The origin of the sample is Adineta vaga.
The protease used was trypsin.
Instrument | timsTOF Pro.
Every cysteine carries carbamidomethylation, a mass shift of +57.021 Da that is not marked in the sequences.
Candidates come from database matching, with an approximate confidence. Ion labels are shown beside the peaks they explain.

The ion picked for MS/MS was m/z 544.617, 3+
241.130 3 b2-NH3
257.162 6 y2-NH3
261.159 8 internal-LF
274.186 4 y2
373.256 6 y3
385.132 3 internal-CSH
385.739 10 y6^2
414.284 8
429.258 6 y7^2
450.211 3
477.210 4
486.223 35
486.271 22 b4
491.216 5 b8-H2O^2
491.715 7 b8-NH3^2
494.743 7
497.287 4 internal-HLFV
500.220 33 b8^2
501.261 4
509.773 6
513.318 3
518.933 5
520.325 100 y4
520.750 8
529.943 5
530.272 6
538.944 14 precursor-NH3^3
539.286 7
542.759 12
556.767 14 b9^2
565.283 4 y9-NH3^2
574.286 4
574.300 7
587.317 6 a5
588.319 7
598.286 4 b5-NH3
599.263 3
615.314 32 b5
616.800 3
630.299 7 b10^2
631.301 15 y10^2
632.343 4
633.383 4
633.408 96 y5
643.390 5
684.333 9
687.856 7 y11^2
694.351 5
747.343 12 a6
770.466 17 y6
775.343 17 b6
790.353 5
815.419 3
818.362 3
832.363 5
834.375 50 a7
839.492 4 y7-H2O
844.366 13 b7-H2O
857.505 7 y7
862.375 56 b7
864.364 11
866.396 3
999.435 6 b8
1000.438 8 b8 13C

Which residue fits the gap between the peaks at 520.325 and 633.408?
The interval measures 113.083 and matches leucine or isoleucine (L/I), residue mass 113.084.

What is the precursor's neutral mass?
1630.829 Da, where the mass equals 3 times (m/z − 1.00728).

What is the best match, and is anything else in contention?
TRLDECSHLFVVR (confidence 99%)

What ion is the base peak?
The identity of the m/z 520.325 peak is y4: the last 4 residues (FVVR), charge 1+.

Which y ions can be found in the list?
y2, y3, y4, y5, y6, y7, y10 and y11.

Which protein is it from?
Ribosome assembly factor mrt4 (EDS130_LOCUS43265, A0A815U0Z9, Adineta ricciae), residues 37 to 49.

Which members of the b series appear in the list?
b4, b5, b6, b7, b8, b9 and b10.